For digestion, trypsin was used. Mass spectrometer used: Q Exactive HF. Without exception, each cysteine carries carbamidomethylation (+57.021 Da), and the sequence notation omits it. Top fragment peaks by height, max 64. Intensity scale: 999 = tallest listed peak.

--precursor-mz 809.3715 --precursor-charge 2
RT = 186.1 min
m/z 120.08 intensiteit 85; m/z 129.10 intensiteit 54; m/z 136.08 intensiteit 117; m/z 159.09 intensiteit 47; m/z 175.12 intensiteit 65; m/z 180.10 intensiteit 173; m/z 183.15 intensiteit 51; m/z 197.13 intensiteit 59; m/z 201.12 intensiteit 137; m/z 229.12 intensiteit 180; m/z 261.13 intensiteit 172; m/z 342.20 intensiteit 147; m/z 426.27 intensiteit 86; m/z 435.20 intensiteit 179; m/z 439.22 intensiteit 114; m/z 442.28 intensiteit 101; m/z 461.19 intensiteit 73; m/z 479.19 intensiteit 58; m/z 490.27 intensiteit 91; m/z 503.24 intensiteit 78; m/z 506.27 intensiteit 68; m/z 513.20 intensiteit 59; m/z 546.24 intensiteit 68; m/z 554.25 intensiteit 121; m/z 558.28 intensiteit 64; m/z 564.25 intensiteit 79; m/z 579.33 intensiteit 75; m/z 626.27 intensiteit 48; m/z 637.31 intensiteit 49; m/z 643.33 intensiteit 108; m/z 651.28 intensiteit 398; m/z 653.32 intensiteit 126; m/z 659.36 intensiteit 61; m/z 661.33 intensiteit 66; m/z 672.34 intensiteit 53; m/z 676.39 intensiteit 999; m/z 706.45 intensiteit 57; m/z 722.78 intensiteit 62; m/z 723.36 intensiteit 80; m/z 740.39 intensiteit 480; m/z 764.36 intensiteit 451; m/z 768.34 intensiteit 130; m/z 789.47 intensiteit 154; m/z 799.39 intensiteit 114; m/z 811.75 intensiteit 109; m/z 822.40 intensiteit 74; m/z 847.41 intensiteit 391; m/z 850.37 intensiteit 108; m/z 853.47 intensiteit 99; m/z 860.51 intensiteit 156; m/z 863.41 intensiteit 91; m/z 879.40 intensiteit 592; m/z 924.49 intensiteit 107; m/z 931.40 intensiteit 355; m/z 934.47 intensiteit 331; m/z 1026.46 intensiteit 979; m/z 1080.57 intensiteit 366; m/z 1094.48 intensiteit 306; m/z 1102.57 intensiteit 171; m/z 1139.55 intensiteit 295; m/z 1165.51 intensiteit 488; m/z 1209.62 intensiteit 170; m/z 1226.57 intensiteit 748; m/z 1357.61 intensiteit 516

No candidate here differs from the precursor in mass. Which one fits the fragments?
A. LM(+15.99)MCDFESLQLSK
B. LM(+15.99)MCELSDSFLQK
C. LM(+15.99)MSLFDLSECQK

LM(+15.99)MSLFDLSECQK, listed as C.

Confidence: 99%
Peak labels: 435.20 [y3 +CQK], 564.25 [y4 +E], 651.28 [y5 +S], 764.36 [y6 +L], 879.40 [y7 +D], 1026.46 [y8 +F], 1139.55 [y9 +L], 1226.57 [y10 +S], 1357.61 [y11 +M], 261.13 [b2 +LM(+15.99)], 479.19 [b4 +MS], 129.10 [y1-H2O], 546.24 [y4-H2O], 197.13 [b2-CH4SO], 461.19 [b4-H2O], 1165.51 [b10-H2O], 201.12 [int(SL)], 229.12 [int(DL)], 120.08 [F immonium]